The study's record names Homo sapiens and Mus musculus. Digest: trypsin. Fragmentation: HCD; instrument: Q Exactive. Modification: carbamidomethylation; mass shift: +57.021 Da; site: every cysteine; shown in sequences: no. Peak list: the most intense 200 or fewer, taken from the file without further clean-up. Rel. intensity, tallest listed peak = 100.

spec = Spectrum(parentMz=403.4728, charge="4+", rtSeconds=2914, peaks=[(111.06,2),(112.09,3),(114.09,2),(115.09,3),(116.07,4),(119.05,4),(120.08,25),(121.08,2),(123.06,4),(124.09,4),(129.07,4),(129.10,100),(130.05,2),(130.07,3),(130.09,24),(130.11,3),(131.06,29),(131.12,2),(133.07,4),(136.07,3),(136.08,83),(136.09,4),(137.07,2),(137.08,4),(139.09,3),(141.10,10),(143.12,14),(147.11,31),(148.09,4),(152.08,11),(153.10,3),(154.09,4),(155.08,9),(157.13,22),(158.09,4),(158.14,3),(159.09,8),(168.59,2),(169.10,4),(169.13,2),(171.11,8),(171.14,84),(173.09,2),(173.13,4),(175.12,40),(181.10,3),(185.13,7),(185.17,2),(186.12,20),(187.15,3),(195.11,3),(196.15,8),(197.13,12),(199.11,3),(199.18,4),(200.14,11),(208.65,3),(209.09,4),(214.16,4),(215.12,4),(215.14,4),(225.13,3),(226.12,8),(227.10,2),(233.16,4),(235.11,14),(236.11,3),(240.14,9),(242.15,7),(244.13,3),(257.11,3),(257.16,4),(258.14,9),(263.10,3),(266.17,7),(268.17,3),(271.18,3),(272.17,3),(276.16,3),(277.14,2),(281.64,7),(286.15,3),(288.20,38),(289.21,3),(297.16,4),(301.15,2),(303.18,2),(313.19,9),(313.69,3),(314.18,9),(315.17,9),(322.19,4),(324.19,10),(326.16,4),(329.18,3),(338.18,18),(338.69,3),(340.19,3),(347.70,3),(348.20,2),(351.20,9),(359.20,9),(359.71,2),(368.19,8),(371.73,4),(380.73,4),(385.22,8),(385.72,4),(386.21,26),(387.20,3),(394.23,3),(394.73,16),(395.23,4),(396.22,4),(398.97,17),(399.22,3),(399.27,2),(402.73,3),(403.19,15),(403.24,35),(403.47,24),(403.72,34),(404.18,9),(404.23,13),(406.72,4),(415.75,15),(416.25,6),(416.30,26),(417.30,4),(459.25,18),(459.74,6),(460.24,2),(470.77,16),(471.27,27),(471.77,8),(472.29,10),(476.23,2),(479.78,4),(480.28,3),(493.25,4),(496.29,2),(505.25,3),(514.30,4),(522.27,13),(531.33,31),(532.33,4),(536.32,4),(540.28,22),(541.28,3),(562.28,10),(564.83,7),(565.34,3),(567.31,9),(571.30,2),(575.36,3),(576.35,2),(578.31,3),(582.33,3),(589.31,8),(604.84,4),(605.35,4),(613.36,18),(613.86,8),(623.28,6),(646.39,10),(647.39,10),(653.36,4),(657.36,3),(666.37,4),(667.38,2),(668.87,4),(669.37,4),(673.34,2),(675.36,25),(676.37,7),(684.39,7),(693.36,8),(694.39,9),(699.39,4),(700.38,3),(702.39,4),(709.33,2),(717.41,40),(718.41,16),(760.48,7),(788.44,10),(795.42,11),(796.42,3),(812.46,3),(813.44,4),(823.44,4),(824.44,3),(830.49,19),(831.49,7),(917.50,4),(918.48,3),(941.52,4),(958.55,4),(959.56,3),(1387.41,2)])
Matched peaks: y1 +K (147.11), y2 +E (276.16), y4 +RV (531.33), y4^2 (266.17), y5 +W (717.41), y5^2 (359.20), y6 +I (830.49), y6^2 (415.75), y7 +Q (958.55), y7^2 (479.78), y8^2 +L (536.32), y9^2 +G (564.83), y10^2 +P (613.36), b2 +AG (129.07), y1-H2O (129.10), y1-NH3 (130.09), y2-H2O (258.14), y4-NH3 (514.30), y4-H2O^2 (257.16), y5-H2O (699.39), y5-NH3 (700.38), y7-NH3 (941.52), y7-H2O^2 (470.77), y7-NH3^2 (471.27), y10-NH3^2 (604.84), y11-H2O^2 (668.87), b2-H2O (111.06), precursor-H2O^4 (398.97), precursor-NH3^4 (399.22), precursor^4 (403.47), internal PGL (268.17), internal RVE (385.22), internal PGLQ (396.22), internal WRVE (571.30), imm(R-NH3) (112.09), imm(W) (159.09), y5^2 M+1 (359.71), precursor^4 M+1 (403.72), y6^2 M+1 (416.25), y7-NH3^2 M+1 (471.77), y7^2 M+1 (480.28), y4 M+1 (532.33), y10^2 M+1 (613.86), y11-H2O^2 M+1 (669.37), y5 M+1 (718.41), y6 M+1 (831.49)
Putative IDs: {"AGQEPGLQIWRVEK": "99%"}
PTMs: none; Molecular formula: C72H115N21O21; Calculated monoisotopic mass: 1609.8576 Da; Precursor mass error: +2.8 ppm; Cleavages seen: 10 of 13; Protein's organism: Mus musculus; Order not shown by the fragments: A1-G2, Q3-E4, R11-V12